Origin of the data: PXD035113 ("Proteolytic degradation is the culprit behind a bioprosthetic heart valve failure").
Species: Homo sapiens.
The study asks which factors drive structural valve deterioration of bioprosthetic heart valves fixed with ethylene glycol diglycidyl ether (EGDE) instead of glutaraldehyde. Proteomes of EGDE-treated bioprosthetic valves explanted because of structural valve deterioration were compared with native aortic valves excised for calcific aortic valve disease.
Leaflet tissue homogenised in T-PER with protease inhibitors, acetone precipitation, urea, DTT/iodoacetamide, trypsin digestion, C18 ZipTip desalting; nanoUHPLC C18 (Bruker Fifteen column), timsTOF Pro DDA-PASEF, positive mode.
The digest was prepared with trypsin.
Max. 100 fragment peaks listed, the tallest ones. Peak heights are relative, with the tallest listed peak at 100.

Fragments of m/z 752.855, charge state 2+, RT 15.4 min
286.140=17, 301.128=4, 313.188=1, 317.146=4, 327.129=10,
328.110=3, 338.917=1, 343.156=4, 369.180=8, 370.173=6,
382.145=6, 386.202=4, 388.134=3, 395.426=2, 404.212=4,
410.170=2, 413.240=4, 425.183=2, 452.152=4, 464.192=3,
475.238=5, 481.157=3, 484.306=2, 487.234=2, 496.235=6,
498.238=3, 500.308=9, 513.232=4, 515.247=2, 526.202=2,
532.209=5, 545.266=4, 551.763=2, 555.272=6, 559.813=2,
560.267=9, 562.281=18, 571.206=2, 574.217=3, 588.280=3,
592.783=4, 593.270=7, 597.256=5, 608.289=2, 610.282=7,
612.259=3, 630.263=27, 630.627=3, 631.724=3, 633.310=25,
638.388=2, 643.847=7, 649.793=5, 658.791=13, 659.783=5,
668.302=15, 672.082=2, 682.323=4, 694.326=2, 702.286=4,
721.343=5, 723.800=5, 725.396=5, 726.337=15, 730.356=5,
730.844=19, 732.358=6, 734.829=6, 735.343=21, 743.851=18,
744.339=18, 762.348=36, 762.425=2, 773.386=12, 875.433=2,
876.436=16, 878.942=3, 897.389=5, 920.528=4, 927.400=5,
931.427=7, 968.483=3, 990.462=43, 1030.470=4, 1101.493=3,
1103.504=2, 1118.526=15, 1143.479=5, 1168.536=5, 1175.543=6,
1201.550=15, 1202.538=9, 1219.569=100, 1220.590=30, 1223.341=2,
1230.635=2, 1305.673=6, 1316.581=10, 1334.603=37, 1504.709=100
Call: (cam)-IDTQDIEASHYR, probability 0.80; other, probability 0.20
Peaks accounted for:
286.140  b2
301.128  internal HY
369.180  b3-H2O
475.238  y3
515.247  b4
562.281  y4
610.282  y10^2+
612.259  b5-H2O
630.263  b5
633.310  y5
658.791  y11-H2O^2+
726.337  b6-NH3
743.851  prec-H2O^2+
744.339  prec-NH3^2+
762.348  y6
875.433  y7
990.462  y8
1030.470  b9
1101.493  y9-NH3
1118.526  y9
1201.550  y10-H2O
1202.538  y10-NH3
1219.569  y10
1316.581  y11-H2O
1334.603  y11
1504.709  prec